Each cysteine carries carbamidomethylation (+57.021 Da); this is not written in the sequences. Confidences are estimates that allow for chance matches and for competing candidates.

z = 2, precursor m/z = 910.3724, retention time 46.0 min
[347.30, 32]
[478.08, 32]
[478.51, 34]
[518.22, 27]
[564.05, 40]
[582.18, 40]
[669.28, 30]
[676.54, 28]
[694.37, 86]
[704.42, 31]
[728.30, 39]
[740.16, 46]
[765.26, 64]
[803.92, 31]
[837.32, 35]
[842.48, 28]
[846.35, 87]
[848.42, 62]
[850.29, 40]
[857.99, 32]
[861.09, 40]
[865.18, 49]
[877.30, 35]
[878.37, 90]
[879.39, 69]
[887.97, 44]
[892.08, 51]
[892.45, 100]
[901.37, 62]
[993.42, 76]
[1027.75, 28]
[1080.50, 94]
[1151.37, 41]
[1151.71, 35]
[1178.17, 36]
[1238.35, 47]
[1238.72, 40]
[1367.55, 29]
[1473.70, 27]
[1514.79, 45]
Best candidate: M[+15.9949]SAM[+15.9949]ESASNNASEMISK
Match confidence: secure
Modifications: oxidation on M1 and oxidation on M4 | Calculated monoisotopic mass: 1818.7434 Da | Source protein: ATP synthase subunit gamma (AB1Y20_003117, A0AB34JB12) | Protein positions: 232-248
Ions assigned: 347.30 y3 | 478.08 y4 | 564.05 b5-H2O | 582.18 b5 | 669.28 b6 | 694.37 y6 | 740.16 b7 | 765.26 y7 | 879.39 y8 | 901.37 parent-H2O++ | 993.42 y9 | 1080.50 y10 | 1151.37 y11 | 1238.35 y12 | 1367.55 y13 | 1473.70 b14 | 1514.79 y14

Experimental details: Organism(s): Prymnesium parvum. The sample: strain: 12B1; material: lyophilized cell pellet; extract: tryptic peptides (urea/SDS lysate). Digestion was done with trypsin. Mass spectrometer: Orbitrap Fusion. Fragmentation method: CID. Fragment masses are of low resolution, good to about 0.5 m/z.